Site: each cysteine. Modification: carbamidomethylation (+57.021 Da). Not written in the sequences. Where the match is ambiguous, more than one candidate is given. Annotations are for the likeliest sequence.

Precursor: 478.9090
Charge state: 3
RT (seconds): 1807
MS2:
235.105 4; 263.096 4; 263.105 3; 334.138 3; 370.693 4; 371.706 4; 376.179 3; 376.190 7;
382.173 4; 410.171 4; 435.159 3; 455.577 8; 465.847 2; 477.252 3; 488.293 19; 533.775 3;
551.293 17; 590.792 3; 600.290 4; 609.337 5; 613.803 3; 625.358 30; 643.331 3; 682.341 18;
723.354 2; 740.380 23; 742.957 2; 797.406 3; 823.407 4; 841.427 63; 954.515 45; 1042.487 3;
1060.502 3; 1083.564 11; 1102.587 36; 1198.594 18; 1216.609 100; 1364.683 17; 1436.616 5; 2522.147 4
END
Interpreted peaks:
488.29 y4
625.36 y5 +H
740.38 y6 +D
370.69 y6^2+
841.43 y7 +T
954.52 y8 +I
551.29 y9^2+ +F
1216.61 y10 +D
682.34 y11^2+ +F
334.14 b3 +AFD
723.35 y6-17
1083.56 y9-18
1198.59 y10-18
600.29 y10-17^2+
410.17 internal FDF
Assignment: AFDFITDHGQKR - 99%
PTMs: none
Error: +0.0 ppm
Explained intensity: 72%
Bonds covered: 8 of 11
Residues the ladder does not order: G9-R12

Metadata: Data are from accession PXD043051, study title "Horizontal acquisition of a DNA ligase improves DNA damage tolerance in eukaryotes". The sample derives from Adineta vaga. Experimental condition: material: whole animal soluble protein extract. Digestion of the proteins employed trypsin. Source instrument: timsTOF Pro.